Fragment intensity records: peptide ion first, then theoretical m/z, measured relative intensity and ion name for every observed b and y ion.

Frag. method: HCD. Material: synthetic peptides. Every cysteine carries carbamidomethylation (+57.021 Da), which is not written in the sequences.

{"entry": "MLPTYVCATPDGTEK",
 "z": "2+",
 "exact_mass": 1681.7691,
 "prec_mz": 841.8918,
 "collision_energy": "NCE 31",
 "msms": [[147.113, 27, "y1"], [245.132, 19, "b2"], [276.155, 19, "y2"], [377.203, 6, "y3"], [434.225, 45, "y4"], [489.713, 4, "y9++"], [539.248, 10, "y10++"], [606.296, 4, "b5"], [620.779, 2, "y11++"], [646.304, 93, "y6"], [671.303, 4, "y12++"], [705.364, 7, "b6"], [719.830, 33, "y13++"], [747.352, 32, "y7"], [776.372, 1, "y14++"], [818.389, 44, "y8"], [865.395, 1, "b7"], [978.420, 100, "y9"], [1037.479, 1, "b9"], [1077.488, 61, "y10"], [1240.551, 43, "y11"], [1341.599, 20, "y12"], [1407.628, 1, "b13"], [1438.652, 15, "y13"]]}

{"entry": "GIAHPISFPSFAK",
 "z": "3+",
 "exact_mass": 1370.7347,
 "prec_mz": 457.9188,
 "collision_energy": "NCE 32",
 "msms": [[147.113, 29, "y1"], [171.113, 26, "b2"], [183.113, 8, "y3++"], [218.150, 13, "y2"], [242.150, 7, "b3"], [275.155, 33, "y5++"], [365.218, 23, "y3"], [379.209, 27, "b4"], [448.747, 1, "y8++"], [452.250, 30, "y4"], [460.753, 2, "b9++"], [476.262, 5, "b5"], [497.274, 4, "y9++"], [504.269, 2, "b10++"], [549.303, 100, "y5"], [565.803, 4, "y10++"], [589.346, 7, "b6"], [601.322, 14, "y11++"], [676.378, 29, "b7"], [696.372, 4, "y6"], [783.404, 22, "y7"], [823.446, 5, "b8"], [896.488, 3, "y8"], [993.540, 53, "y9"]]}

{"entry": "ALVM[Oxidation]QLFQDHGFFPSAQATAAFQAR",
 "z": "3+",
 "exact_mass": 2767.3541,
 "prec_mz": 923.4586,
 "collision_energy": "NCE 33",
 "msms": [[175.119, 52, "y1"], [185.128, 53, "b2"], [246.156, 25, "y2"], [284.197, 27, "b3"], [431.232, 20, "b4"], [521.283, 22, "y4"], [592.320, 28, "y5"], [609.815, 15, "y12++"], [663.357, 37, "y6"], [683.349, 10, "y13++"], [764.405, 58, "y7"], [785.394, 31, "y15++"], [835.442, 64, "y8"], [963.501, 44, "y9"], [1034.538, 22, "y10"], [1049.000, 8, "y19++"], [1121.570, 25, "y11"], [1218.623, 100, "y12"], [1365.691, 30, "y13"], [1403.678, 8, "b12"], [1512.759, 11, "y14"], [1550.746, 12, "b13"], [1569.781, 15, "y15"]]}

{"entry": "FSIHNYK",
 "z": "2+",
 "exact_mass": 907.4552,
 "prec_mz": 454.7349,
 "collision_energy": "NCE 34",
 "msms": [[147.113, 45, "y1"], [235.108, 12, "b2"], [243.129, 8, "b4++"], [281.143, 13, "y4++"], [300.150, 1, "b5++"], [310.176, 7, "y2"], [337.685, 8, "y5++"], [348.192, 100, "b3"], [381.201, 8, "y6++"], [424.219, 34, "y3"], [485.251, 3, "b4"], [561.278, 46, "y4"], [599.294, 2, "b5"], [674.362, 16, "y5"], [761.394, 29, "y6"]]}

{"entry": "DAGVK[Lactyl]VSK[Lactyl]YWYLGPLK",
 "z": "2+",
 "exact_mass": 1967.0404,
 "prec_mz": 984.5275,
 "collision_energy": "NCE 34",
 "msms": [[147.113, 22, "y1"], [187.071, 100, "b2"], [244.093, 73, "b3"], [260.197, 8, "y2"], [343.161, 38, "b4"], [357.250, 26, "y3"], [414.271, 73, "y4"], [527.355, 47, "y5"], [543.277, 21, "b5"], [690.419, 28, "y6"], [876.498, 27, "y7"], [1039.561, 18, "y8"], [1239.677, 15, "y9"], [1326.709, 38, "y10"], [1425.778, 34, "y11"], [1441.700, 15, "b11"], [1625.894, 11, "y12"]]}

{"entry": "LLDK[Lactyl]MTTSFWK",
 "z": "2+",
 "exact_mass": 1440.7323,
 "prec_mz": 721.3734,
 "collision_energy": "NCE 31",
 "msms": [[147.113, 74, "y1"], [227.175, 62, "b2"], [333.192, 50, "y2"], [342.202, 36, "b3"], [480.261, 22, "y3"], [550.776, 13, "y8++"], [567.293, 18, "y4"], [608.289, 33, "y9++"], [668.340, 26, "y5"], [769.388, 70, "y6"], [774.407, 4, "b6"], [875.454, 1, "b7"], [900.428, 95, "y7"], [1100.544, 36, "y8"], [1215.571, 100, "y9"]]}

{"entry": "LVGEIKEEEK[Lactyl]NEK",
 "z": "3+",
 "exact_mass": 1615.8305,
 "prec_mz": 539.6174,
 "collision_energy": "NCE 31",
 "msms": [[147.113, 53, "y1"], [213.160, 24, "b2"], [270.181, 6, "b3"], [276.155, 16, "y2"], [385.226, 2, "b7++"], [390.198, 14, "y3"], [399.224, 6, "b4"], [489.225, 1, "y7++"], [553.272, 25, "y8++"], [590.314, 6, "y4"], [609.814, 11, "y9++"], [614.327, 2, "b10++"], [671.348, 1, "b11++"], [674.336, 3, "y10++"], [702.846, 100, "y11++"], [719.357, 11, "y5"], [752.380, 26, "y12++"], [769.445, 2, "b7"], [848.400, 15, "y6"], [977.442, 31, "y7"], [1105.537, 9, "y8"], [1218.621, 3, "y9"]]}

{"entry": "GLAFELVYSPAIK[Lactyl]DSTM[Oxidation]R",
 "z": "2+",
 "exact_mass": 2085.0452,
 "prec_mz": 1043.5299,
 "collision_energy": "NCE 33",
 "msms": [[171.113, 28, "b2"], [175.119, 100, "y1"], [242.150, 44, "b3"], [510.234, 17, "y4"], [518.261, 24, "b5"], [631.345, 17, "b6"], [1077.562, 56, "b10"], [1106.551, 55, "y9"], [1148.599, 34, "b11"], [1193.583, 32, "y10"], [1356.646, 50, "y11"], [1455.715, 24, "y12"]]}

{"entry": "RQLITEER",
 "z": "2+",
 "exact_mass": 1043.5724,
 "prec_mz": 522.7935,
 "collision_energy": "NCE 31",
 "msms": [[175.119, 92, "y1"], [285.167, 3, "b2"], [304.162, 100, "y2"], [306.695, 4, "b5++"], [371.216, 1, "b6++"], [398.251, 4, "b3"], [433.204, 16, "y3"], [435.738, 1, "b7++"], [444.743, 1, "y7++"], [511.335, 6, "b4"], [534.252, 9, "y4"], [612.383, 7, "b5"], [647.336, 8, "y5"], [741.425, 50, "b6"], [760.420, 13, "y6"], [870.468, 35, "b7"], [888.479, 25, "y7"]]}

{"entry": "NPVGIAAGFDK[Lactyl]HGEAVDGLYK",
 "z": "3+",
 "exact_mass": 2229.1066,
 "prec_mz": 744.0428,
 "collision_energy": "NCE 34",
 "msms": [[147.113, 100, "y1"], [212.103, 35, "b2"], [310.176, 53, "y2"], [311.171, 43, "b3"], [368.193, 28, "b4"], [480.282, 50, "y4"], [481.277, 20, "b5"], [595.309, 26, "y5"], [644.830, 25, "y11++"], [694.377, 11, "y6"], [733.357, 21, "b14++"], [775.878, 13, "y13++"], [804.389, 36, "y14++"], [839.907, 58, "y15++"], [875.426, 67, "y16++"], [875.923, 63, "b17++"], [951.478, 86, "y9"], [960.479, 58, "y18++"], [960.976, 60, "b19++"], [1088.537, 43, "y10"], [1403.680, 19, "y12"], [1607.770, 15, "y14"]]}

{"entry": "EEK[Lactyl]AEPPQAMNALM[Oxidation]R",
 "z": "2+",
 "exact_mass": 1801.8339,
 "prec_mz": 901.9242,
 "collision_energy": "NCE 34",
 "msms": [[175.119, 23, "y1"], [259.092, 5, "b2"], [322.154, 4, "y2"], [459.209, 41, "b3"], [506.276, 6, "y4"], [524.257, 17, "y9++"], [530.246, 9, "b4"], [572.784, 56, "y10++"], [620.318, 5, "y5"], [751.359, 7, "y6"], [822.396, 13, "y7"], [1047.507, 18, "y9"], [1144.560, 100, "y10"], [1273.603, 12, "y11"], [1344.640, 7, "y12"]]}

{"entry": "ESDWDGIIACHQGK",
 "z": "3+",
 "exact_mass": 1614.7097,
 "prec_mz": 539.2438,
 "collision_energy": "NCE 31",
 "msms": [[147.113, 14, "y1"], [204.134, 16, "y2"], [217.082, 12, "b2"], [315.145, 17, "y5++"], [332.109, 2, "b3"], [332.193, 15, "y3"], [350.663, 20, "y6++"], [407.205, 47, "y7++"], [463.747, 7, "y8++"], [469.252, 27, "y4"], [492.258, 42, "y9++"], [518.188, 1, "b4"], [549.772, 43, "y10++"], [629.282, 40, "y5"], [633.215, 1, "b5"], [642.811, 14, "y11++"], [690.237, 1, "b6"], [700.320, 100, "y6"], [700.325, 100, "y12++"], [743.841, 5, "y13++"], [803.321, 2, "b7"], [813.404, 74, "y7"], [916.405, 1, "b8"], [926.488, 4, "y8"], [983.509, 10, "y9"], [1098.536, 9, "y10"], [1284.615, 1, "y11"]]}

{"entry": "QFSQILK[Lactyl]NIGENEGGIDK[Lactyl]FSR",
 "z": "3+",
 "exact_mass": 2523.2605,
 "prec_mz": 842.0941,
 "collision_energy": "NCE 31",
 "msms": [[175.119, 44, "y1"], [262.151, 27, "y2"], [276.134, 9, "b2"], [363.166, 35, "b3"], [409.219, 20, "y3"], [459.258, 11, "b7++"], [491.225, 19, "b4"], [604.309, 6, "b5"], [609.336, 44, "y4"], [717.393, 3, "b6"], [724.362, 22, "y5"], [787.396, 2, "b13++"], [804.387, 26, "y14++"], [837.446, 30, "y6"], [894.468, 33, "y7"], [917.509, 11, "b7"], [951.489, 100, "y8"], [1080.532, 35, "y9"], [1175.582, 13, "b20++"], [1194.575, 20, "y10"], [1323.618, 9, "y11"], [1607.766, 3, "y14"]]}

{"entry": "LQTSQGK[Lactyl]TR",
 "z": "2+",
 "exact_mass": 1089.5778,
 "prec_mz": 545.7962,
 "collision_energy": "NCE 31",
 "msms": [[175.119, 16, "y1"], [242.150, 48, "b2"], [276.167, 9, "y2"], [343.198, 3, "b3"], [374.701, 1, "y6++"], [408.217, 1, "b7++"], [476.283, 2, "y3"], [489.254, 1, "y8++"], [533.304, 16, "y4"], [615.310, 1, "b6"], [661.363, 13, "y5"], [748.395, 25, "y6"], [849.442, 100, "y7"], [977.501, 3, "y8"]]}